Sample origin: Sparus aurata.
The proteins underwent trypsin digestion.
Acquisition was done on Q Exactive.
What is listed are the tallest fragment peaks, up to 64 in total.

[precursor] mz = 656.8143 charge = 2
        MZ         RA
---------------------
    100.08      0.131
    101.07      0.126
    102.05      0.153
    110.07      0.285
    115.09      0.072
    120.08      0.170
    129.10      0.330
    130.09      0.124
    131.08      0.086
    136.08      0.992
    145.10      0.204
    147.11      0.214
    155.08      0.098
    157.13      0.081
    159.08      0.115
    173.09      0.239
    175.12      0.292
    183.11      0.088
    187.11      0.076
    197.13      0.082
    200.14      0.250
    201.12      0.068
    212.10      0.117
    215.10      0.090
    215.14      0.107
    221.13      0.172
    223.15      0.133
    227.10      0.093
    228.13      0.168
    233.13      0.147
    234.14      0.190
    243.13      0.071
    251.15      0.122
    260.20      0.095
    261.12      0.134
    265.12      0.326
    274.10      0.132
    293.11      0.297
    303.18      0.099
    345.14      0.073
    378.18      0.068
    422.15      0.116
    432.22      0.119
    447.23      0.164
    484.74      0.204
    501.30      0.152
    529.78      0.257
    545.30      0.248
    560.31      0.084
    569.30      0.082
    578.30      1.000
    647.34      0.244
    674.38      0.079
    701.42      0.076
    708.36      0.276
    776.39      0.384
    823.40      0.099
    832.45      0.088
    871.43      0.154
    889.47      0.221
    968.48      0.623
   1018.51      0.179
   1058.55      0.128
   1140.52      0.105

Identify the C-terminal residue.
Arginine, symbol R.

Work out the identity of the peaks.
175.12 (y(1)) | 303.18 (y(3)) | 432.22 (y(4)) | 545.30 (y(5)) | 708.36 (y(6)) | 871.43 (y(7)) | 968.48 (y(8)) | 484.74 (y(8) 2+) | 1140.52 (y(10)) | 173.09 (b(2)) | 345.14 (b(4)) | 155.08 (b(2)-H2O) | 212.10 (b(3)-H2O) | 145.10 (a(2)) | 274.10 (TGD internal) | 102.05 (imm. E) | 136.08 (imm. Y)

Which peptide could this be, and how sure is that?
#1 ATGDPYYLEAGR - 99%

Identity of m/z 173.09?
m/z 173.09 represents b(2), namely the first 2 residues (AT), charge 1+.

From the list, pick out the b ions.
b2 and b4.

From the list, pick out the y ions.
y1, y3, y4, y5, y6, y7, y8 and y10.